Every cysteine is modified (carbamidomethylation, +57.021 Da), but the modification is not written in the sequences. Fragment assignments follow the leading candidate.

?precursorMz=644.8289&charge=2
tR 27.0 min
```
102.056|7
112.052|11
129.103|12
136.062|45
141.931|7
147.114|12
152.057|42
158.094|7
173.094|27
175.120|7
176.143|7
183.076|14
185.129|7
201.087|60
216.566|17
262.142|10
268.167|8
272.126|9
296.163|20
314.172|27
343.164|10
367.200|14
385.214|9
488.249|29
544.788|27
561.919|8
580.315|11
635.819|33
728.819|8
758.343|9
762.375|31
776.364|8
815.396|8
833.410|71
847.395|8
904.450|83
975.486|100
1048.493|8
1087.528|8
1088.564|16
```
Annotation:
  147.114 y1 +K
  262.142 y2 +D
  762.375 y6
  833.410 y7 +A
  904.450 y8 +A
  975.486 y9 +A
  488.249 y9²⁺
  1088.564 y10 +I
  544.788 y10²⁺
  580.315 y11²⁺ +A
  201.087 b2 +EA
  314.172 b3 +I
  385.214 b4 +A
  129.103 y1-H2O
  815.396 y7-H2O
  183.076 b2-H2O
  296.163 b3-H2O
  367.200 b4-H2O
  102.056 a1
  173.094 a2
  635.819 parent-H2O²⁺
  185.129 int. AI
Match: EAIAAATNREDK
Probability correct: 99%
Formula: C52H89N17O21; Theoretical neutral mass: 1287.6419 Da; Bond coverage: 8 of 11; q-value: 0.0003; From protein: Pectinesterase family (PBR_1877, D8DUX3); Residues: 675-686; Measured neutral mass: 1287.643 Da; Order not fixed by the main ion series: T7-E10

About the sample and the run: The sample derives from Segatella baroniae B14. The enzyme used for digestion was trypsin. Acquired on Q Exactive HF with HCD.